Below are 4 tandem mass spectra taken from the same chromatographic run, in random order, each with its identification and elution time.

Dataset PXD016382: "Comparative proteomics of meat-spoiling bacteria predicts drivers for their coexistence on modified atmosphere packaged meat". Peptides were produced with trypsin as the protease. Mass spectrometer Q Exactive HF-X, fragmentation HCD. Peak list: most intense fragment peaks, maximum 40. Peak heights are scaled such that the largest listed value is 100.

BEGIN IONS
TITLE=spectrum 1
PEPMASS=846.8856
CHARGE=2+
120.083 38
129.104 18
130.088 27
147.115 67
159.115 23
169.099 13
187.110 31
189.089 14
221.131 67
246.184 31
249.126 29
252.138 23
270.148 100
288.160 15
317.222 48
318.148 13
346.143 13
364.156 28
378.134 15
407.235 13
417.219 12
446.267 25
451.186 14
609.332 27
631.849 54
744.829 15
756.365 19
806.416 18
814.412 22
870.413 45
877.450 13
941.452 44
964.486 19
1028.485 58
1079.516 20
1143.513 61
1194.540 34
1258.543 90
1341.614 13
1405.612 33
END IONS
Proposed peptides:
1) VSTFDDSANM(ox)YEAVK 0.99
What each peak is: imm F = 120.08, y1-18 = 129.10, y1-17 = 130.09, y1 = 147.12, a2 = 159.12, b2-18 = 169.10, b2 = 187.11, internal ST = 189.09, internal TF-28 = 221.13, y2 = 246.18, internal TF = 249.13, b3-18 = 270.15, b3 = 288.16, y3 = 317.22, internal TFD-18 = 346.14, internal TFD = 364.16, internal FDD = 378.13, b4-18 = 417.22, y4 = 446.27, internal STFD = 451.19, y5 = 609.33, y13-18^2 = 744.83, y6 = 756.37, y7-64 = 806.42, y7 = 870.41, y8-64 = 877.45, y8 = 941.45, y9-64 = 964.49, y9 = 1028.49, y10-64 = 1079.52, y10 = 1143.51, y11-64 = 1194.54, y11 = 1258.54, y12-64 = 1341.61, y12 = 1405.61
Eluted at 39.7 min

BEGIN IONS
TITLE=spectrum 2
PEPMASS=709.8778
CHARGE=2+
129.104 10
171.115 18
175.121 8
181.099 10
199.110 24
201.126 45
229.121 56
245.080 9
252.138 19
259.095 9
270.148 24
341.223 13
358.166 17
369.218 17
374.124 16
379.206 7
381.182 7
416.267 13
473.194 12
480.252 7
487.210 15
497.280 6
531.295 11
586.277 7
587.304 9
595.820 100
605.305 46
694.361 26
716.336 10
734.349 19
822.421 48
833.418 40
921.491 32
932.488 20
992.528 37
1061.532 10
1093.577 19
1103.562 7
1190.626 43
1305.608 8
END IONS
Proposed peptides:
1) VEPTAVQYDLQR 0.99
What each peak is: internal AV = 171.12, y1 = 175.12, internal PT-18 = 181.10, internal PT = 199.11, a2 = 201.13, b2 = 229.12, internal PTA-18 = 252.14, internal PTA = 270.15, internal PTAV = 369.22, y3 = 416.27, b5-18 = 480.25, internal PTAVQ = 497.28, y4 = 531.30, y10-17^2 = 587.30, y10^2 = 595.82, y5 = 694.36, y6 = 822.42, y7 = 921.49, y8 = 992.53, y9 = 1093.58, y10 = 1190.63
Probably co-isolated: IDEEVVEPEMTK, 2+, precursor 709.85. Ions: b3 = 358.17, y3 = 379.21, b4 = 487.21, b5 = 586.28, y5 = 605.31, y6 = 734.35, y7 = 833.42, y8 = 932.49, y9 = 1061.53, y11 = 1305.61
Eluted at 40.9 min

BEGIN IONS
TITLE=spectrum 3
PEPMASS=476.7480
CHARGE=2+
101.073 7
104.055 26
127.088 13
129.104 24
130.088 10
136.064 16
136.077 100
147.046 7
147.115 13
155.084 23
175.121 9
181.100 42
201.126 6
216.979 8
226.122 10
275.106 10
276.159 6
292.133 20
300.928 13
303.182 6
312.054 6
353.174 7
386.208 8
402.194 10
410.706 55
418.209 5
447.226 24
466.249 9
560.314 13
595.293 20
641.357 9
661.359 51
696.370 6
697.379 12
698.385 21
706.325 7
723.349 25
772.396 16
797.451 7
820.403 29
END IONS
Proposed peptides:
1) YQTIGNEK 0.99
What each peak is: imm Q = 101.07, y1-18 = 129.10, y1-17 = 130.09, imm Y = 136.08, y1 = 147.12, b2-17 = 275.11, y2 = 276.16, b2 = 292.13, y7-18^2 = 386.21, y4 = 447.23, y5 = 560.31, y6 = 661.36, y7-17 = 772.40
Eluted at 26.5 min

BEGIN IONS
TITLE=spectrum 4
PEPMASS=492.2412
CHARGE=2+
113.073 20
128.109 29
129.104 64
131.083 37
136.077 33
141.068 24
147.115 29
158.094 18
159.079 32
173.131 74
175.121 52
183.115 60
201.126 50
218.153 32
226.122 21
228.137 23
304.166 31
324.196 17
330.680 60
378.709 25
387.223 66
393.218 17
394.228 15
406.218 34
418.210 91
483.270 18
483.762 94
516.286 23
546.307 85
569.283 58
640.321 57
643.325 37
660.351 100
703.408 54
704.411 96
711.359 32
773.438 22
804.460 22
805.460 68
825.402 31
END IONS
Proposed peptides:
1) GTNAAYGMAK 0.99
What each peak is: y1-18 = 129.10, a2 = 131.08, imm Y = 136.08, b2-18 = 141.07, y1 = 147.12, b2 = 159.08, y2-17 = 201.13, y2 = 218.15, y4 = 406.22, y5 = 569.28, y6 = 640.32, y7 = 711.36, y8 = 825.40
Eluted at 28.2 min